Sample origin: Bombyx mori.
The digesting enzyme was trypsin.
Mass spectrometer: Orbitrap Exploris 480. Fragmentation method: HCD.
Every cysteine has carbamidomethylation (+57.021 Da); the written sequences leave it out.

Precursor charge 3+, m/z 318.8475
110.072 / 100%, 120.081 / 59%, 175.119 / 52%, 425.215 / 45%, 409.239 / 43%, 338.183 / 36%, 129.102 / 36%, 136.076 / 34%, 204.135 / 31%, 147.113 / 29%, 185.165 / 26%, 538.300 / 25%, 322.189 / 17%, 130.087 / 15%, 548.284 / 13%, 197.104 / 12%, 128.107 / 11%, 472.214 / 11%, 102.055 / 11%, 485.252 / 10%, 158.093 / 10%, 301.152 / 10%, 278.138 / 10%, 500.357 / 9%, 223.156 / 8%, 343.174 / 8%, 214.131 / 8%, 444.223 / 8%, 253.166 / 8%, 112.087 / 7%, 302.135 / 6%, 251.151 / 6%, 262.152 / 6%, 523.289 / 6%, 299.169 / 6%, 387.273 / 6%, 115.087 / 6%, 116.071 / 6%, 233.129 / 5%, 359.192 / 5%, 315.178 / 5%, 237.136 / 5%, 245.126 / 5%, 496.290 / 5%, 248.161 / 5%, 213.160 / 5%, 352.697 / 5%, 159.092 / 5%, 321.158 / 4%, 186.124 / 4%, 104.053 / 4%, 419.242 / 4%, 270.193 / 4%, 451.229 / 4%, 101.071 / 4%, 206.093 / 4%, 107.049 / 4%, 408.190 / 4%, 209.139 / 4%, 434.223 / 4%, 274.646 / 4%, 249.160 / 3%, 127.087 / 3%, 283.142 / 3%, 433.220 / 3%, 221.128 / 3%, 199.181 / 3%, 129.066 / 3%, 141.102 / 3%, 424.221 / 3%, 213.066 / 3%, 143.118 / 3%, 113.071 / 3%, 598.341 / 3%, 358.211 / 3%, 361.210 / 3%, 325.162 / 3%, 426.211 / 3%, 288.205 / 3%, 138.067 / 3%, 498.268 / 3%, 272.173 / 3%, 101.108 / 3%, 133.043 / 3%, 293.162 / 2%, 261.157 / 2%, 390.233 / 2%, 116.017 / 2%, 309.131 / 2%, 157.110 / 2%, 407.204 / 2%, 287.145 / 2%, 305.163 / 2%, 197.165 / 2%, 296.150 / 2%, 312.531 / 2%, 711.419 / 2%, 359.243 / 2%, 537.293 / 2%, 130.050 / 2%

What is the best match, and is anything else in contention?
- HLRPEFR	99%

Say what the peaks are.
102.055 (immonium E), 110.072 (immonium H), 112.087 (immonium R-NH3), 120.081 (immonium F), 157.110 (y1-H2O+), 158.093 (y1-NH3+), 175.119 (y1+), 223.156 (a2+), 251.151 (b2+), 274.646 (y4++), 305.163 (y2-NH3+), 322.189 (y2+), 352.697 (y5++), 409.239 (y6++), 433.220 (y3-H2O+), 451.229 (y3+), 496.290 (internal-LRPE), 548.284 (y4+)

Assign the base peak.
The signal at m/z 110.072 corresponds to immonium H, namely the immonium ion of histidine.

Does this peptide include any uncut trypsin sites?
No.

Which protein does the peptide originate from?
Uncharacterized protein (A0A8R2M185), residues 850 to 856.